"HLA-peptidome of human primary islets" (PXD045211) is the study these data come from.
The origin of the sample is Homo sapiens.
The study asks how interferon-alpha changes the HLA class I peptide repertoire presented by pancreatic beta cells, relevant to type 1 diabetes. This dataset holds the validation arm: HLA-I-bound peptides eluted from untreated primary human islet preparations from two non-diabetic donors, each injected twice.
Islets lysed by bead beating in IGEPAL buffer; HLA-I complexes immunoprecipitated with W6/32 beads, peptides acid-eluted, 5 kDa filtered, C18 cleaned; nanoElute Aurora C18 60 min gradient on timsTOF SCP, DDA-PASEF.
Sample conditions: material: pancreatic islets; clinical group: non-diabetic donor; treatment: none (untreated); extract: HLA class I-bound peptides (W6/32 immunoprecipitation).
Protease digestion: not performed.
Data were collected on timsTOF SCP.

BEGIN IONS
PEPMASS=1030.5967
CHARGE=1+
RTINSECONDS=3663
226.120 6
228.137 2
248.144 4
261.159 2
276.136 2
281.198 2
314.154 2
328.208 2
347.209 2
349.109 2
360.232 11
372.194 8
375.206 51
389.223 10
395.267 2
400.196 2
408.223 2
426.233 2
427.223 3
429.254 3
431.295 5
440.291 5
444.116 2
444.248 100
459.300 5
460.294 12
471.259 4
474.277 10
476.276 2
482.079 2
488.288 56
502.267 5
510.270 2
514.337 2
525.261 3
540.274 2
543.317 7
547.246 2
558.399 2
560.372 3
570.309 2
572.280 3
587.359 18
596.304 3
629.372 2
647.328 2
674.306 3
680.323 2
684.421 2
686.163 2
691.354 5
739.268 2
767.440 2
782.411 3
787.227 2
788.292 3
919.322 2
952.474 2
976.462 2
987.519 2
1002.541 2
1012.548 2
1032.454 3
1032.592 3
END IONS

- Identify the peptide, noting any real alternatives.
  VQFLVPQSI (confidence 0.99)

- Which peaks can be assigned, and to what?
  226.120	internal PQ
228.137	b2
248.144	internal QF-CO
261.159	internal FL
276.136	internal QF
347.209	a3
360.232	internal FLV
375.206	b3
389.223	internal QFL
426.233	y4-H2O
427.223	y4-NH3
444.248	y4
460.294	a4
471.259	b4-NH3
488.288	b4
543.317	y5
587.359	b5
684.421	b6